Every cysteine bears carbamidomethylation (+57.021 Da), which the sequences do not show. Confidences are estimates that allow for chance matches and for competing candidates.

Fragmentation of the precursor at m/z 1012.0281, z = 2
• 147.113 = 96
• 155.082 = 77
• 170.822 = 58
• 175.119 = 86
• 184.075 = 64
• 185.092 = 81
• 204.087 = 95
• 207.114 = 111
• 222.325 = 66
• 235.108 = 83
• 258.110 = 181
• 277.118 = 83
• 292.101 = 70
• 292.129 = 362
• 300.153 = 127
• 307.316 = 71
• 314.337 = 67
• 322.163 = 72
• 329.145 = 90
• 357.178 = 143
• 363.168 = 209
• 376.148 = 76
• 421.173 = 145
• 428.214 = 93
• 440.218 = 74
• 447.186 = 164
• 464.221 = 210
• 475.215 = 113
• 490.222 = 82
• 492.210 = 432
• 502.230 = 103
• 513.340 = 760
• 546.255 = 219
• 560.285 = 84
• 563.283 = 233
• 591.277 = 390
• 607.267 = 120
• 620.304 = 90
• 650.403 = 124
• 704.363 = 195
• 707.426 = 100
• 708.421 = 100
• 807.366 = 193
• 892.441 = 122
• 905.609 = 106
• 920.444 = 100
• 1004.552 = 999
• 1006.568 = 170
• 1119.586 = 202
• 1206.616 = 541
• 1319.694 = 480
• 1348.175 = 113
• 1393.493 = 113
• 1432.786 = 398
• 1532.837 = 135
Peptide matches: {"AYGAEVILSDPAEGHPGVIK": 0.70, "AYGAEVILSDPAEGHPGIVK": 0.30}
More than one sequence is compatible with the scan.
Observed mass: 2022.042 Da
Fragment annotation (top candidate): 1004.552 y10; 513.340 y5; 1206.616 y12; 1319.694 y13; 492.210 b5; 1432.786 y14; 591.277 b6; 292.129 b3; 563.283 a6; 363.168 b4; 1119.586 y11; 704.363 b7; 258.110 int. GAE; 421.173 int. YGAE; 357.178 int. GAEV; 650.403 y6; 207.114 a2; 707.426 y7; 147.113 y1; 560.285 y11(2+); 235.108 b2; 155.082 int. PG

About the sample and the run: The digesting enzyme was trypsin. Fragmentation type: HCD.